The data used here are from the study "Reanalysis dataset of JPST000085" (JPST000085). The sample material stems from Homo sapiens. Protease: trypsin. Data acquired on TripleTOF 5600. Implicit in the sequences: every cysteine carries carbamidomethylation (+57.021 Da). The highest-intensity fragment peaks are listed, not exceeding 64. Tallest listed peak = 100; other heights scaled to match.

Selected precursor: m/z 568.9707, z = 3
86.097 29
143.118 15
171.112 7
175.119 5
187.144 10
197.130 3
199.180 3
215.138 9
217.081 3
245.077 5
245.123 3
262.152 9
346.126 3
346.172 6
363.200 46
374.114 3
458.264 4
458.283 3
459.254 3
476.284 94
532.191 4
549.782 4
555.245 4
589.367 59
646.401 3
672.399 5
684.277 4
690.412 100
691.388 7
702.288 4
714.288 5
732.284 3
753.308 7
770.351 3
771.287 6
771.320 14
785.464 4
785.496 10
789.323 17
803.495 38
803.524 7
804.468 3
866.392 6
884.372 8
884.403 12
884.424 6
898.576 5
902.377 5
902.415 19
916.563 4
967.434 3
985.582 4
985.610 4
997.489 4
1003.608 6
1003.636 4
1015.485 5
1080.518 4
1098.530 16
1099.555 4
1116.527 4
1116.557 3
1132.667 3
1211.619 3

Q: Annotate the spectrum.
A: 175.119 -> y1, 262.152 -> y2, 363.200 -> y3, 476.284 -> y4, 589.367 -> y5, 690.412 -> y6, 803.495 -> y7, 1003.608 -> y9, 1132.667 -> y10, 171.112 -> b2, 702.288 -> b7, 789.323 -> b8, 902.415 -> b9, 1015.485 -> b10, 1116.557 -> b11, 245.123 -> y2-NH3, 346.172 -> y3-NH3, 458.264 -> y4-H2O, 459.254 -> y4-NH3, 672.399 -> y6-H2O, 785.496 -> y7-H2O, 898.576 -> y8-H2O, 985.610 -> y9-H2O, 555.245 -> b6-H2O, 684.277 -> b7-H2O, 771.320 -> b8-H2O, 884.403 -> b9-H2O, 997.489 -> b10-H2O, 1098.530 -> b11-H2O, 1211.619 -> b12-H2O, 143.118 -> a2, 187.144 -> int. LT-CO, 197.130 -> int. LT-H2O, 215.138 -> int. LT, 217.081 -> int. TD, 245.077 -> int. DE, 346.126 -> int. TDE, 86.097 -> immonium L/I

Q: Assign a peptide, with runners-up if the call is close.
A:
- GLGTDEESILTLLTSR [0.99]

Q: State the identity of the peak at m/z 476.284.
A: It is y4 at m/z 476.284: the last 4 residues (LTSR), charge 1+.

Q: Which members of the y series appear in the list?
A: y1, y2, y3, y4, y5, y6, y7, y9 and y10.